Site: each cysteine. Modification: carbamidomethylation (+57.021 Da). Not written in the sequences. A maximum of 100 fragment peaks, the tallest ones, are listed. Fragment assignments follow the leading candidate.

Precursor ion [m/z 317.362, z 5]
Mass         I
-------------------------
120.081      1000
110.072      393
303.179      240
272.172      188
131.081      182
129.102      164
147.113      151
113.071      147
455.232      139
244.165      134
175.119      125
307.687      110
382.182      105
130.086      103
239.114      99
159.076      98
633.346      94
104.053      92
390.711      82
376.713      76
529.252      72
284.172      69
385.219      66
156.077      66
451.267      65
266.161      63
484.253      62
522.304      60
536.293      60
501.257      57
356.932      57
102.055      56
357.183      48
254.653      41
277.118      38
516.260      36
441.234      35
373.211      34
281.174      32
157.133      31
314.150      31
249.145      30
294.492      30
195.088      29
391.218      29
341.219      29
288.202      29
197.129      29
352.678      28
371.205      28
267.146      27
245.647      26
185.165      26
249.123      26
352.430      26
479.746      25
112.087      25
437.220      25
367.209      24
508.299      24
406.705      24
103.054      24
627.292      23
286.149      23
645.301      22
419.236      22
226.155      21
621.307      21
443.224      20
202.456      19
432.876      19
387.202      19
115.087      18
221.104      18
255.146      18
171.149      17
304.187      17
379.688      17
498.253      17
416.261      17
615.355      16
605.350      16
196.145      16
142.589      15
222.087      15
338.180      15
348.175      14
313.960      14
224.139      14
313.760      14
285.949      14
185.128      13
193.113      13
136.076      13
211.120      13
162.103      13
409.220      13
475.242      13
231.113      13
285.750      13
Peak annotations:
120.081  imm F
110.072  imm H
131.081  a_2
129.102  y_1-H2O
147.113  y_1
130.086  y_1-NH3
239.114  internal TH
159.076  b_2
633.346  internal PERLH
104.053  imm M
284.172  y_2
385.219  y_3
266.161  y_2-H2O
484.253  internal TPER
536.293  internal ERLH
102.055  imm E
277.118  internal FE
516.260  y_4
314.150  y_5-H2O++
267.146  y_2-NH3
249.123  internal FE-CO
112.087  imm R-NH3
367.209  y_3-H2O
627.292  y_5-H2O
286.149  internal ER
645.301  y_5
443.224  y_10+++
387.202  b_7-H2O++
221.104  internal TH-H2O
498.253  y_4-H2O
142.589  y_2++
348.175  y_8+++
313.960  parent-H2O^5 isotope
313.760  parent-H2O^5
285.949  y_11^5 isotope
193.113  y_3++
211.120  internal TH-CO
285.750  y_11^5
Best candidate: GTPERLHFEMTHK
How sure: very strong
Other contenders: none found
PTMs: none; Elemental formula: C69H107N21O20S; Matched intensity: 54%; Protein: A-kinase anchor protein 3 (AKAP3, O75969); Location: 92-104; Species: Homo sapiens

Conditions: The sample was prepared from Homo sapiens. Experimental condition: material: ejaculated spermatozoa. Proteins were subjected to digestion with trypsin. The method of fragmentation was HCD.